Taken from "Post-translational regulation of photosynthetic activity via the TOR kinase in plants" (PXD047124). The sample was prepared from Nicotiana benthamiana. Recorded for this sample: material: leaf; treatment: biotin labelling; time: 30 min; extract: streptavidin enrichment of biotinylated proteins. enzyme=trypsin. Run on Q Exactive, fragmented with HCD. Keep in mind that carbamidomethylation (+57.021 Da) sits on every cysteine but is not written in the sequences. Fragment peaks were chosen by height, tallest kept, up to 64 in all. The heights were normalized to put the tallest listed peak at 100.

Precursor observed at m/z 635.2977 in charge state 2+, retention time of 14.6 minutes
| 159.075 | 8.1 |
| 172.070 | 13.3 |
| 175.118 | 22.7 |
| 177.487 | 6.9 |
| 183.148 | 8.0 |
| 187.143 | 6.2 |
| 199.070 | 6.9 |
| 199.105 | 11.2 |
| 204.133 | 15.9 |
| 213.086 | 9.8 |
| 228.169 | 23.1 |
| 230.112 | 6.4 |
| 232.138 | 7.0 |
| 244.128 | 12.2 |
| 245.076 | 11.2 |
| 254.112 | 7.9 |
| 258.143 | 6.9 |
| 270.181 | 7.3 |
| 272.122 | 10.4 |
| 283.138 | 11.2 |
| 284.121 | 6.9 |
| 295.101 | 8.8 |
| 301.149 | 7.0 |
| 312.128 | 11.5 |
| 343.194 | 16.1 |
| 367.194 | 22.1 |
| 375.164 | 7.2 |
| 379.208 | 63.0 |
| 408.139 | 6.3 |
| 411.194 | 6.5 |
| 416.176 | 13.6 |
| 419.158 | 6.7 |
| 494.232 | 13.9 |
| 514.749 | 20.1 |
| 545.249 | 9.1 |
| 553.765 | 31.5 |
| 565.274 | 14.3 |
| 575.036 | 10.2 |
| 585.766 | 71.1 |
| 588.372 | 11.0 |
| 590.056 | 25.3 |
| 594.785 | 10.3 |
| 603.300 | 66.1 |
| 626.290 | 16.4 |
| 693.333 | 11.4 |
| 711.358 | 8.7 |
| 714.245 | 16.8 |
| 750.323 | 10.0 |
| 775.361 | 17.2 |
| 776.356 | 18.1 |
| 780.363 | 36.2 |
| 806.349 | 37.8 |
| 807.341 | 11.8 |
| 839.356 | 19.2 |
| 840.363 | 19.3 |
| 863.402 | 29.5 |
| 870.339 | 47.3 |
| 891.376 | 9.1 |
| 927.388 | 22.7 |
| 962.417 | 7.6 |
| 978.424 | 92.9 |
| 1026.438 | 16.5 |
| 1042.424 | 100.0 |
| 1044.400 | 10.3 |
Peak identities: 175.118 y1, 232.138 y2, 379.208 y3, 494.232 y4, 565.274 y5, 283.138 y5(2+), 693.333 y6, 780.363 y7, 927.388 y8, 1042.424 y9, 585.766 y10(2+), 228.169 b2, 343.194 b3, 776.356 b7, 891.376 b8, 978.424 y9-CH4SO, 626.290 precursor-H2O(2+)
Ranking:
* VKDM[+15.9949]SQADFGR (prob. 0.99)
Modifications: oxidation on M4
Chemical formula: C52H84N16O19S
Mass error: -0.9 ppm
Cleavages seen: 10 of 10
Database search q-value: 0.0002
Order not shown by the fragments: none